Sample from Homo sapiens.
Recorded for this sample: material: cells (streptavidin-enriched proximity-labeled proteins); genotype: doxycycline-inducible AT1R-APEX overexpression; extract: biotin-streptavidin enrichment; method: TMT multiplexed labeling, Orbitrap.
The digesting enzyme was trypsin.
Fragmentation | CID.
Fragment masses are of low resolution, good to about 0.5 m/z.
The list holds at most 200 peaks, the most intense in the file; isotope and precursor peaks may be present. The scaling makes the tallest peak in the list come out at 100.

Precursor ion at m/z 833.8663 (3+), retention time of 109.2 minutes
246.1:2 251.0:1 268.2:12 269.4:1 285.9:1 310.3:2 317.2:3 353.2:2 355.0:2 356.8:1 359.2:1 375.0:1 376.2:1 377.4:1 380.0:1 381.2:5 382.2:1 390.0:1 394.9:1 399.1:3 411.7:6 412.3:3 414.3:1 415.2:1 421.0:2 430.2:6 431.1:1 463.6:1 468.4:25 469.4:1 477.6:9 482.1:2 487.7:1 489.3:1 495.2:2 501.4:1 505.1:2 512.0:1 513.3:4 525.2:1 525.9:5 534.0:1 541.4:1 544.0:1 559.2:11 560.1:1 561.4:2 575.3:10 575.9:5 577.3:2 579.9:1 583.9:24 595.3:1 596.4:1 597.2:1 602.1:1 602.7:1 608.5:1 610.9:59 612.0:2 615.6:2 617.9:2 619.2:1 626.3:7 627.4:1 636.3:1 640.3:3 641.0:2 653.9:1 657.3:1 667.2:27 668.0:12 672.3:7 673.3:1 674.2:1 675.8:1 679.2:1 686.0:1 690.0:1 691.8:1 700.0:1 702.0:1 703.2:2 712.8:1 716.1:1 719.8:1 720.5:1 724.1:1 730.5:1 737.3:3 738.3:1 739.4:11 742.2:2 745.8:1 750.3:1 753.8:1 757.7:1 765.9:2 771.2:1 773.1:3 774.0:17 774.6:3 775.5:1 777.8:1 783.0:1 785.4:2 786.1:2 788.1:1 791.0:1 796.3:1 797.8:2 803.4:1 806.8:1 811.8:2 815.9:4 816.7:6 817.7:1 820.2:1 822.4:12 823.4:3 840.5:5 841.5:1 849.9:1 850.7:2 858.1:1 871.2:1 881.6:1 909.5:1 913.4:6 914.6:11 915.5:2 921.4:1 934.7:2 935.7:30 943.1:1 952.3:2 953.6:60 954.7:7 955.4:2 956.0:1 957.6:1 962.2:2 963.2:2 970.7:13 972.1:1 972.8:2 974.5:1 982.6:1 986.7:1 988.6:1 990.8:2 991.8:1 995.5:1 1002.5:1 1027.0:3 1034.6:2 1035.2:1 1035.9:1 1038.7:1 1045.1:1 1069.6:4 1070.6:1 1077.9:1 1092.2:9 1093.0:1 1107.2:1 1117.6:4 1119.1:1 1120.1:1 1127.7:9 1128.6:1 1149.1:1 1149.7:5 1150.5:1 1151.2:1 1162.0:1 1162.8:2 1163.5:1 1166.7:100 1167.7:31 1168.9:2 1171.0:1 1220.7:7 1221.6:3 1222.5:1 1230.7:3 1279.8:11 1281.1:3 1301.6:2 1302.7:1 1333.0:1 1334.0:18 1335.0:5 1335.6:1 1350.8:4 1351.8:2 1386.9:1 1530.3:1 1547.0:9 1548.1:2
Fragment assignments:
  246.1 y2
  317.2 y3
  430.2 y4
  559.2 y5
  672.3 y6
  913.4 y8
  970.7 y9
  1069.6 y10
  1166.7 y11
  583.9 y11^2+
  1279.8 y12
  640.3 y12^2+
  1350.8 y13
  1547.0 y15
  774.0 y15^2+
  513.3 b3
  626.3 b4
  739.4 b5
  840.5 b6
  953.6 b7
  477.6 b7^2+
  1149.7 b9
  1220.7 b10
  610.9 b10^2+
  1334.0 b11
  914.6 b16^2+
  1092.2 b19^2+
  1127.7 b20^2+
  412.3 y4-18
  495.2 b3-18
  935.7 b7-18
  822.4 b6-18 or y16-17^2+
  431.1 y4 13C
  560.1 y5 13C
  627.4 b4 13C
  673.3 y6 13C
  841.5 b6 13C
  954.7 b7 13C
  1070.6 y10 13C
  1167.7 y11 13C
  1221.6 b10 13C
  1335.0 b11 13C
  1351.8 y13 13C
  1548.1 y15 13C
Candidate sequences:
1. (tmt)-LAVLLTLPVALPVGQLLELAAR (confident, 99%)
Modified residues: a TMT 6/10/11-plex tag on the N-terminus
Formula: C115[13C]4H208N27[15N]O29
Monoisotopic mass: 2498.5767 Da
Mass error: +0.2 ppm
Explained intensity: 64%
Neutral mass: 2498.577 Da